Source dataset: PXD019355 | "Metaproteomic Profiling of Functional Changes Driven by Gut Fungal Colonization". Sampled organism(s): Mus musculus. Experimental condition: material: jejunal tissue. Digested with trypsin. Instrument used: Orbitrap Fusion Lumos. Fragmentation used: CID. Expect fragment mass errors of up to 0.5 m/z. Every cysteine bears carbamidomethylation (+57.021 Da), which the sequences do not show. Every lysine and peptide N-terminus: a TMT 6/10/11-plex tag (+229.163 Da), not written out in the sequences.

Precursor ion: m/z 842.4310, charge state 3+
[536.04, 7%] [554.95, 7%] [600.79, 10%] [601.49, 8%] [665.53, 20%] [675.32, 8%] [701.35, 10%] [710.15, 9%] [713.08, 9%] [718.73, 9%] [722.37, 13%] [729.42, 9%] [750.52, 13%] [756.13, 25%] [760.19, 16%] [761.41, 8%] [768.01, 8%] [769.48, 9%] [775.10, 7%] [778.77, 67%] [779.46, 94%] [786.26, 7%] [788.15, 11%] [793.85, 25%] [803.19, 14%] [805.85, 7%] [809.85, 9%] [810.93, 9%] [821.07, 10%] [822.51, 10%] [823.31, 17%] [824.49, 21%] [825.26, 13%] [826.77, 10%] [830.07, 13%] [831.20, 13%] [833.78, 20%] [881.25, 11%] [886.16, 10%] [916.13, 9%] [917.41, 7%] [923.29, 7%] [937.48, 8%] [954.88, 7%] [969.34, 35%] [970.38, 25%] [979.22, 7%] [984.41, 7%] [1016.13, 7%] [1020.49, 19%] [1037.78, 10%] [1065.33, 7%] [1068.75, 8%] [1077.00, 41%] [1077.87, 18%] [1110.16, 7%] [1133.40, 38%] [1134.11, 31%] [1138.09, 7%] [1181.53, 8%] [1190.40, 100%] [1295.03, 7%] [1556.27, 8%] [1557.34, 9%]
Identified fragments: 600.79 is b10²⁺, 665.53 is b11²⁺, 701.35 is b5, 722.37 is b12²⁺, 778.77 is b13²⁺, 969.34 is y8, 970.38 is y8 isotope, 1020.49 is b17²⁺, 1077.00 is b18²⁺, 1133.40 is b19²⁺, 1190.40 is b20²⁺
Likeliest peptide: GEAVDEGEIAENLPEQEILIQ, probability 60%
Measured neutral mass: 2524.271 Da